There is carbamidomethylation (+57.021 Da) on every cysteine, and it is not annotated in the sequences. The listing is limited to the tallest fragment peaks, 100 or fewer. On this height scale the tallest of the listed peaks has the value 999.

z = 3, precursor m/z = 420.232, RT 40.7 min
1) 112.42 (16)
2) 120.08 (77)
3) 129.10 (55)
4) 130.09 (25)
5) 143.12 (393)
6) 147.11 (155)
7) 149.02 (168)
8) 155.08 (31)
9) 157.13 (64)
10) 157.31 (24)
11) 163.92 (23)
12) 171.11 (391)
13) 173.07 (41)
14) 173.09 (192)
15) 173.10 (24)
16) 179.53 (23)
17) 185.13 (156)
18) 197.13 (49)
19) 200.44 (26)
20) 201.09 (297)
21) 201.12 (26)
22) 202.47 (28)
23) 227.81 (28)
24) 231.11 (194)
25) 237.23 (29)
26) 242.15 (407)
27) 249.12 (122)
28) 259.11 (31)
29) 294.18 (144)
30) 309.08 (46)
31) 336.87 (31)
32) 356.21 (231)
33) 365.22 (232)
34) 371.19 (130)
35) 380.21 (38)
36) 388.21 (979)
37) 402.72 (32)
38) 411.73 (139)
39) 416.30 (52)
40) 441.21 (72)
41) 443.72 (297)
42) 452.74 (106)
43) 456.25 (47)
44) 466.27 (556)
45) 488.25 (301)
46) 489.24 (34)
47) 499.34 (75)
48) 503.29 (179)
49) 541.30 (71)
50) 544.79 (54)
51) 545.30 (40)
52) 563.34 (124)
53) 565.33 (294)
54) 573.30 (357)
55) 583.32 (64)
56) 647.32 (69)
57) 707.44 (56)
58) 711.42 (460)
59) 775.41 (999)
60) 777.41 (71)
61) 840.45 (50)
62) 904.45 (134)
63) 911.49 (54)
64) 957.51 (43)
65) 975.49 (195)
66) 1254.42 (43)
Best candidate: LGLAEPDM(ox)LRK
Probability correct: 99%
Runners-up: none in contention
Theoretical neutral mass: 1257.6751 Da; Intensity explained: 73%; Bonds covered: 8 of 10; From protein: Origin recognition complex subunit 6 (ORC6, Q9Y5N6); Protein positions: 13-23; Precursor neutral mass: 1257.674 Da; Residues the ladder does not order: P6-D7, L9-R10
Identified fragments: 129.10 [y1-H2O+]; 130.09 [y1-NH3+]; 143.12 [a2+]; 147.11 [y1+]; 157.13 [internal-LA-CO]; 171.11 [b2+]; 173.09 [internal-AE-CO]; 185.13 [internal-LA]; 201.09 [internal-AE]; 242.15 [internal-GLA]; 356.21 [y6-CH4SO++]; 371.19 [internal-GLAE]; 388.21 [y6++]; 416.30 [y3+]; 443.72 [y7-H2O++]; 456.25 [y8-CH4SO++]; 466.27 [b5-H2O+]; 488.25 [y8++]; 499.34 [y4-CH4SO+]; 541.30 [y10-CH4SO++]; 544.79 [y9++]; 563.34 [y4+]; 573.30 [y10++]; 711.42 [y6-CH4SO+]; 775.41 [y6+]; 840.45 [y7-CH4SO+]; 904.45 [y7+]; 911.49 [y8-CH4SO+]; 975.49 [y8+]

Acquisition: The sample material stems from Homo sapiens. Digestion of the proteins employed trypsin. Method used for fragmentation: HCD.